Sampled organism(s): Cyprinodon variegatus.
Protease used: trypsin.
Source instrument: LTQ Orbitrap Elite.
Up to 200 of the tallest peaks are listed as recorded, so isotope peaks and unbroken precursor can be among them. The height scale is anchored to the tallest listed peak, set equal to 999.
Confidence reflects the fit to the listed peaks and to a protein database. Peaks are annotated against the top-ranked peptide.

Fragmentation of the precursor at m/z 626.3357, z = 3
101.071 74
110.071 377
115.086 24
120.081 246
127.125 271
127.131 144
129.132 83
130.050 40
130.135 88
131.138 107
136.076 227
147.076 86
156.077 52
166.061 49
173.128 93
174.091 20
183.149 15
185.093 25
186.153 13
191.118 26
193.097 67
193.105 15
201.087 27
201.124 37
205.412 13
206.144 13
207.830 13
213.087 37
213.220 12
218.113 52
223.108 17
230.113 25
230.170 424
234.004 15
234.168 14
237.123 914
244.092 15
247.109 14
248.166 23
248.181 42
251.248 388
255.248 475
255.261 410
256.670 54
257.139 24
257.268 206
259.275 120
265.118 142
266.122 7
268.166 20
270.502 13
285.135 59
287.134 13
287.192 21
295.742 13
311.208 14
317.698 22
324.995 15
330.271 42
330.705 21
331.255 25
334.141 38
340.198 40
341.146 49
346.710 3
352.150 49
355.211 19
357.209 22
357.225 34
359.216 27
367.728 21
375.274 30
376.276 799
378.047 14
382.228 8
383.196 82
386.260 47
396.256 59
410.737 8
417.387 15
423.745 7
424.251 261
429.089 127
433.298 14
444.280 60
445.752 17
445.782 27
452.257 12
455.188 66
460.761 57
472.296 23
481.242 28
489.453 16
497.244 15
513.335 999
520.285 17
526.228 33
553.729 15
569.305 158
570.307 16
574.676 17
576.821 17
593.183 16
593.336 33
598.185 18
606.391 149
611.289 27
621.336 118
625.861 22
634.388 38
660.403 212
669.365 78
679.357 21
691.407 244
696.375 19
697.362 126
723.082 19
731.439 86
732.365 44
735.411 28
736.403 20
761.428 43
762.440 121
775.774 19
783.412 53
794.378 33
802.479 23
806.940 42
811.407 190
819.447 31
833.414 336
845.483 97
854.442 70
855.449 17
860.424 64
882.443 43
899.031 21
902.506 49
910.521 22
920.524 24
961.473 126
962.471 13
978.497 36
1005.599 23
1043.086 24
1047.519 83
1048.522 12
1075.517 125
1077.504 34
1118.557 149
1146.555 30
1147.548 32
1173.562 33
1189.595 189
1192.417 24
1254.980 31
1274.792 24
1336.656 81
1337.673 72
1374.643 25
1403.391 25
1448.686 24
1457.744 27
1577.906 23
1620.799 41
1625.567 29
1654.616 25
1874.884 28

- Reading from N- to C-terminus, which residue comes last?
  Lysine, K.

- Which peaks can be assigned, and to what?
  376.276 = y1 +K(tmt); 513.335 = y2 +H; 660.403 = y3 +F; 330.705 = y3²⁺; 731.439 = y4 +A; 802.479 = y5 +A; 806.940 = y12²⁺; 265.118 = b2 +TY; 352.150 = b3 +S; 621.336 = b5 +IR; 833.414 = b7 +PD; 961.473 = b8 +Q; 481.242 = b8²⁺; 1075.517 = b9 +N; 1146.555 = b10 +A; 247.109 = b2-H2O; 334.141 = b3-H2O; 237.123 = a2; 593.336 = a5; 1047.519 = a9; 1118.557 = a10; 173.128 = internal SI-CO; 185.093 = internal PD-CO; 201.124 = internal SI; 213.087 = internal PD; 244.092 = internal DQ; 257.139 = internal FH-CO; 285.135 = internal FH; 341.146 = internal PDQ; 357.225 = internal SIR; 455.188 = internal PDQN; 497.244 = internal RPDQ; 520.285 = internal YSIR; 526.228 = internal PDQNA; 101.071 = immonium Q; 110.071 = immonium H; 120.081 = immonium F; 136.076 = immonium Y; 230.170 = tag ion; 127.125 = reporter ion; 127.131 = reporter ion; 129.132 = reporter ion; 130.135 = reporter ion; 131.138 = reporter ion; 266.122 = b2 13C; 962.471 = b8 13C; 1048.522 = a9 13C; 1147.548 = b10 13C

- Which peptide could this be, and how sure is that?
  TYSIRPDQNAAFHK(tmt), 99%